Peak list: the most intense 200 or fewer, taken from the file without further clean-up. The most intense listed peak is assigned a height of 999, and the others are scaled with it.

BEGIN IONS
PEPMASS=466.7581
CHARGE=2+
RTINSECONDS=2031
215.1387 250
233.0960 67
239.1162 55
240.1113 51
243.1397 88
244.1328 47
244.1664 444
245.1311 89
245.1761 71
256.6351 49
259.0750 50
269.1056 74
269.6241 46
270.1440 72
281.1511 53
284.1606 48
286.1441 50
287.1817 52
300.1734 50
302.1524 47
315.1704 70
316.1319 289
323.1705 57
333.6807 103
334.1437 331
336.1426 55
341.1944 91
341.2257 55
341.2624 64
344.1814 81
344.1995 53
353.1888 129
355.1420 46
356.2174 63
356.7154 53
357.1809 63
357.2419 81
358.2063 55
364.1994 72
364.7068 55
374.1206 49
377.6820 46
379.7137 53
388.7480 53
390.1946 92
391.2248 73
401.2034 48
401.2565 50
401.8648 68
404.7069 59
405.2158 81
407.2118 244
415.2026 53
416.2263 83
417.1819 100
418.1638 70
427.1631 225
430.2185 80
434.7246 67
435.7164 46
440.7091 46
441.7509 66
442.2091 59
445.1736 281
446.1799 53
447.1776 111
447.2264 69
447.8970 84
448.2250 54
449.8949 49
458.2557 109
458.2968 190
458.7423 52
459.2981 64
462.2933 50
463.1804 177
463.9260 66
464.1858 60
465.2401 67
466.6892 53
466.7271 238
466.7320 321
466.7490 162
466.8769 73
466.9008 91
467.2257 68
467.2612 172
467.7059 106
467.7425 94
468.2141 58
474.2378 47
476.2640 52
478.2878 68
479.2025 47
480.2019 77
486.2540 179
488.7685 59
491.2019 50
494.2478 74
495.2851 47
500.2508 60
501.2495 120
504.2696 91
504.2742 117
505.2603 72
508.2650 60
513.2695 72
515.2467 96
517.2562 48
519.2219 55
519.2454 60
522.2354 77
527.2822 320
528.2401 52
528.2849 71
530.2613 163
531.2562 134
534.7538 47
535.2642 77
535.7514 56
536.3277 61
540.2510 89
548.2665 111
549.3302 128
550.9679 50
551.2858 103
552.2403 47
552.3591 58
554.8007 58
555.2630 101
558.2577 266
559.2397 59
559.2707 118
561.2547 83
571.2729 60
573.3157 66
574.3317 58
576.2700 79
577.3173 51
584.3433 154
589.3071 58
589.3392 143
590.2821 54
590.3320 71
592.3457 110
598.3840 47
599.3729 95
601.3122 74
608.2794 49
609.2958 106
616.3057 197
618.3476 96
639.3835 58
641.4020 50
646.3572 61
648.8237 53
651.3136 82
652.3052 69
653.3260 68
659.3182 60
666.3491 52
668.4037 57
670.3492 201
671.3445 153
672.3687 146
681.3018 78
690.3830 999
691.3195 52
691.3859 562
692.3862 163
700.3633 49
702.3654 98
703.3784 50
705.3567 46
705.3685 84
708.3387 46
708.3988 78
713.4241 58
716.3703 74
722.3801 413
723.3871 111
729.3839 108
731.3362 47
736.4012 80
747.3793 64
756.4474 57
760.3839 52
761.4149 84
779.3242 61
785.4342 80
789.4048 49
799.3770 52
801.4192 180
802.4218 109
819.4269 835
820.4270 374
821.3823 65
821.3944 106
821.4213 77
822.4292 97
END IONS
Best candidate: IETMTIPK (confidence 0.99)
Elemental formula: C41H73N9O13S | Calculated mass: 931.5049 Da | Mass error: -3.4 ppm | Residues the ladder does not order: P7-K8
Assignments: 690.3830 -> y6+, 819.4269 -> y7+, 691.3859 -> y6+ isotope, 244.1664 -> y2+, 820.4270 -> y7+ isotope, 334.1437 -> internal-TMT, 316.1319 -> internal-TMT-H2O, 558.2577 -> b5-H2O+, 215.1387 -> a2+, 458.2968 -> y4+, 801.4192 -> y7-H2O+, 692.3862 -> y6+ 2nd isotope, 672.3687 -> y6-H2O+, 589.3392 -> y5+, 802.4218 -> y7-H2O+ isotope, 344.1814 -> b3+, 576.2700 -> b5+, 447.2264 -> internal-TMTI, 459.2981 -> y4+ isotope

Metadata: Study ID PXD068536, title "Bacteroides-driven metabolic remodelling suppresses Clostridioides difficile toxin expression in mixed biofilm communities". The sample is from Phocaeicola dorei CL02T00C15. Biofilms in SAB+ medium under anaerobic conditions; tryptic digestion; label-free nanoLC (C18 PepSep) coupled to timsTOF Pro in DDA-PASEF mode. Sample conditions: strain: CL02T00C15; medium: SAB+ broth. Protease: trypsin. MS instrument: timsTOF Pro.